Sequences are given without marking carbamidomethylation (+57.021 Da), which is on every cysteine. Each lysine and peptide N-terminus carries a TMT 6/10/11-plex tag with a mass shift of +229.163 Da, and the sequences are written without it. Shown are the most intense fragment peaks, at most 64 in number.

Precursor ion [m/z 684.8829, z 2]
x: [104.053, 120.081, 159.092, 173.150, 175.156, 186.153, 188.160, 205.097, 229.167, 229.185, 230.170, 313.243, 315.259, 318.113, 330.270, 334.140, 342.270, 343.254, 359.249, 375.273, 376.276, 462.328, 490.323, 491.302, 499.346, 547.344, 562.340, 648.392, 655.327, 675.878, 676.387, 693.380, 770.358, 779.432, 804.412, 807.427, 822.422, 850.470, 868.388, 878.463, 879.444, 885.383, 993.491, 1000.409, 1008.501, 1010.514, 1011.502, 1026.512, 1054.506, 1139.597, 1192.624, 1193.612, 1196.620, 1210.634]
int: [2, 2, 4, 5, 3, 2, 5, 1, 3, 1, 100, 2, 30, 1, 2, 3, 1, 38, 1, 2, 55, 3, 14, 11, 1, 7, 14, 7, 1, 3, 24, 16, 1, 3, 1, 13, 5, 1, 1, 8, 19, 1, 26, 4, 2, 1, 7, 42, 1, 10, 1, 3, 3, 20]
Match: IFGEMADK
Certainty: confident, 99%
PTMs: only the fixed ones | Precursor mass error: -0.9 ppm | Intensity explained: 84% | Bond coverage: 7 of 7 | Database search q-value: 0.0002 | Precursor neutral mass: 1367.751 Da | Order taken from the database: none
Ion assignments:
- 376.28: y1 +K
- 491.30: y2 +D
- 562.34: y3 +A
- 693.38: y4 +M
- 822.42: y5 +E
- 879.44: y6 +G
- 1026.51: y7 +F
- 343.25: b1 +I
- 490.32: b2 +F
- 547.34: b3 +G
- 676.39: b4 +E
- 807.43: b5 +M
- 878.46: b6 +A
- 993.49: b7 +D
- 359.25: y1-NH3
- 804.41: y5-H2O
- 1008.50: y7-H2O
- 315.26: a1
- 462.33: a2
- 648.39: a4
- 779.43: a5
- 850.47: a6
- 675.88: precursor-H2O 2+
- 205.10: internal-FG
- 318.11: internal-GEM
- 334.14: internal-FGE
- 104.05: imm(M)
- 120.08: imm(F)
- 230.17: tag ion

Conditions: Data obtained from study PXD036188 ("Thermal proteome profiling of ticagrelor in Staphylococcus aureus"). Taxonomy: Staphylococcus aureus. Sample conditions: tmt mix: ticagrelor doses and temperatures (2D thermal proteome profiling). Proteins were cut into peptides with trypsin. Tandem mass spectra were obtained on Q Exactive.